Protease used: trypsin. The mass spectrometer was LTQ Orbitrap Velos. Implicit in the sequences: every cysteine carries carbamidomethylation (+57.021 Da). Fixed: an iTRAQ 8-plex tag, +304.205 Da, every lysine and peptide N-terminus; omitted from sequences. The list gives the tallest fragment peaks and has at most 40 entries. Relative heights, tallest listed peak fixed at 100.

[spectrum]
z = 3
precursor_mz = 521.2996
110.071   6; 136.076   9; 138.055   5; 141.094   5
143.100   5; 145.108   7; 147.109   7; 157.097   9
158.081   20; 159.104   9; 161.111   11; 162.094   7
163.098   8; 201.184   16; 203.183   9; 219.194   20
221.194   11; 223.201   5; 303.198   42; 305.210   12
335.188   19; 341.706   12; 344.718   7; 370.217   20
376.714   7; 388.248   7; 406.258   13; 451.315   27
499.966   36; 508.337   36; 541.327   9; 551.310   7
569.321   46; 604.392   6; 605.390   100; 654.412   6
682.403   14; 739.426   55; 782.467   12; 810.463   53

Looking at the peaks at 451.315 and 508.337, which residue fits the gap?
A gap of 57.022 fits glycine (G), residue mass 57.021.

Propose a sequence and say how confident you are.
TYIGAM[+15.9949]PGK
Reliability: secure, 99%

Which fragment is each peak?
immonium Y = 136.076, y3++ = 303.198, whole tag = 305.210, y4-CH4SO++ = 344.718, y4++ = 376.714, b1 = 406.258, y1 = 451.315, prec-CH4SO+++ = 499.966, y2 = 508.337, a2 = 541.327, b2-H2O = 551.310, b2 = 569.321, y3 = 605.390, a3 = 654.412, b3 = 682.403, b4 = 739.426, a5 = 782.467, b5 = 810.463

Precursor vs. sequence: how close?
m/z calculated: 521.3005. Resulting error: -1.6 ppm.